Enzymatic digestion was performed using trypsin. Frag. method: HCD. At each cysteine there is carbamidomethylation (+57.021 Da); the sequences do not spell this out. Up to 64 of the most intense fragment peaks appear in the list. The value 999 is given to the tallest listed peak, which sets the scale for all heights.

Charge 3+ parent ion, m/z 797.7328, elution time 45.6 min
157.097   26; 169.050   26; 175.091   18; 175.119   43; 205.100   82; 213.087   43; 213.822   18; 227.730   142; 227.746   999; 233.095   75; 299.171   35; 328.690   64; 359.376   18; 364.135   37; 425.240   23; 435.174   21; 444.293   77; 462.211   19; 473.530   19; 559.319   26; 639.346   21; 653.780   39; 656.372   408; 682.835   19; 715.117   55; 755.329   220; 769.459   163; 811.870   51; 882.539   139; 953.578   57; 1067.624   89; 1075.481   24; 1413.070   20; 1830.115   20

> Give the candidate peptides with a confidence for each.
{"TMMACGGSIQTSVNALIPDVLGR": "99%"}

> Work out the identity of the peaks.
| m/z | ion |
|---|---|
| 175.119 | y1 |
| 444.293 | y4 |
| 559.319 | y5 |
| 656.372 | y6 |
| 328.690 | y6^2+ |
| 769.459 | y7 |
| 882.539 | y8 |
| 953.578 | y9 |
| 1067.624 | y10 |
| 233.095 | b2 |
| 364.135 | b3 |
| 435.174 | b4 |
| 639.346 | y6-NH3 |
| 205.100 | a2 |
| 213.087 | int(PD) |
| 299.171 | int(NAL) |
| 425.240 | int(IPDV) |

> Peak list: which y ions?
y1, y4, y5, y6, y7, y8, y9 and y10.